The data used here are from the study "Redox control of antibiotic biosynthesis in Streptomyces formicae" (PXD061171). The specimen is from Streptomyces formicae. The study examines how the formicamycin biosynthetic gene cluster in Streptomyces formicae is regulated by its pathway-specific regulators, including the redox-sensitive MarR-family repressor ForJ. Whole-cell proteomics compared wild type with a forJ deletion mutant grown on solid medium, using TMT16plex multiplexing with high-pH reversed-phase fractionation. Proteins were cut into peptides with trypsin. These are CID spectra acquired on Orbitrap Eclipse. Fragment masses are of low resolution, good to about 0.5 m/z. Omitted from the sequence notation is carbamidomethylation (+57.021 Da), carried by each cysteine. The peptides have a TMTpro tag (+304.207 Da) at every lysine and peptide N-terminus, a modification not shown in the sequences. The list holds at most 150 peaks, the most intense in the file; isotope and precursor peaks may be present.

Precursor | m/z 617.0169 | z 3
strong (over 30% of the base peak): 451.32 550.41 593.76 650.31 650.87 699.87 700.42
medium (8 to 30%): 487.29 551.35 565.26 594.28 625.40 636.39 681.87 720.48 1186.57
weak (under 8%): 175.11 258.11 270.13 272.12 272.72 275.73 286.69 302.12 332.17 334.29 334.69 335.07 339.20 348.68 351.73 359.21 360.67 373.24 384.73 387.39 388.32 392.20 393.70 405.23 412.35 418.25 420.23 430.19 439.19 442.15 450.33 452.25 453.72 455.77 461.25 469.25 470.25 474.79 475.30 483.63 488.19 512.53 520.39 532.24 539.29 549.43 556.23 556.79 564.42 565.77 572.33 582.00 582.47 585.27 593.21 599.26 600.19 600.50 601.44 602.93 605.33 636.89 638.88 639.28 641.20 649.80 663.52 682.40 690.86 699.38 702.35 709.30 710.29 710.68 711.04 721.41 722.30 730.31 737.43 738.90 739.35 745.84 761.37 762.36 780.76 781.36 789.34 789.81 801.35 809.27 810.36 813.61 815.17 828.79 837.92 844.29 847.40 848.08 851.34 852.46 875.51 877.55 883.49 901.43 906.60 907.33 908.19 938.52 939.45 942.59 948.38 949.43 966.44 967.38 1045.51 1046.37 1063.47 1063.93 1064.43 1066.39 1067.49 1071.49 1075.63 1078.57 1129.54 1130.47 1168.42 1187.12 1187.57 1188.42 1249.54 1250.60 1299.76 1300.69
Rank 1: SFPTNDYGIVK (confidence 99%)
Precursor error: +0.6 ppm
Neutral mass: 1848.029 Da
Residues the ladder does not order: S1-F2, T4-D6
Marked peaks:
451.32 y1
452.25 y1 isotope
474.79 b6-H2O 2+
539.29 b2
550.41 y2
551.35 y2 isotope
556.23 b7-H2O 2+
565.26 b7 2+
593.76 b8 2+
636.39 b3
650.31 b9 2+
663.52 y3
699.87 b10 2+
720.48 y4
721.41 y4 isotope
966.44 b6
967.38 b6 isotope
1186.57 b8